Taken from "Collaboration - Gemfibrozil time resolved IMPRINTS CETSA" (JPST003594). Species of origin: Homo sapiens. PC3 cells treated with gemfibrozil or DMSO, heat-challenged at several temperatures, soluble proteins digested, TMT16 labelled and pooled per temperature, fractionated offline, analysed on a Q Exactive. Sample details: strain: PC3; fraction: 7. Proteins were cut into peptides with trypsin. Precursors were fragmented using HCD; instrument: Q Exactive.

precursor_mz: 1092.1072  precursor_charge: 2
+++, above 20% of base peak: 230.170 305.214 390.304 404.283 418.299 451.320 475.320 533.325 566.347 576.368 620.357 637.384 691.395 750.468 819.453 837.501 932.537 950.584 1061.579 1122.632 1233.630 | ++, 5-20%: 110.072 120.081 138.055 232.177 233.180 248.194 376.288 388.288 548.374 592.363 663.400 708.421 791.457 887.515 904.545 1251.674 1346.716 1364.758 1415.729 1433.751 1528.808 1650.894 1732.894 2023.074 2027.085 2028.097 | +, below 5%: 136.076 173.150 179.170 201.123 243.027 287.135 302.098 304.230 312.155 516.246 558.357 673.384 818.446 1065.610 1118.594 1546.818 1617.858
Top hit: (tmtpro)-LDSAQLEGDLSLADK(tmtpro), 0.99
Modified residues: a TMTpro tag on the N-terminus and a TMTpro tag on K15; Chemical formula: C82[13C]14H161N19[15N]4O33; Calculated monoisotopic mass: 2182.1978 Da; Precursor mass error: +0.9 ppm; Explained intensity: 73%; Bond coverage: 14 of 14; Protein's organism: Homo sapiens; Measured neutral mass: 2182.200 Da; Order not shown by the fragments: none
Peaks accounted for: 451.320 (y1), 819.453 (b5), 533.325 (b2), 305.214 (tag ion), 637.384 (y3), 418.299 (b1), 691.395 (b4), 566.347 (y2), 1233.630 (b9), 620.357 (b3), 932.537 (b6), 390.304 (a1), 837.501 (y5), 950.584 (y6), 1061.579 (b7), 1122.632 (y8), 750.468 (y4), 791.457 (a5), 663.400 (a4), 1346.716 (b10), 1251.674 (y9), 1433.751 (b11), 1415.729 (b11-H2O), 1364.758 (y10), 592.363 (a3), 904.545 (a6), 1650.894 (y13), 1732.894 (b14), 1528.808 (b12-H2O), 302.098 (int EGD), 1617.858 (b13), 287.135 (int SAQ), 201.123 (int LS), 1118.594 (b8), 673.384 (b4-H2O), 1065.610 (y7), 1546.818 (b12)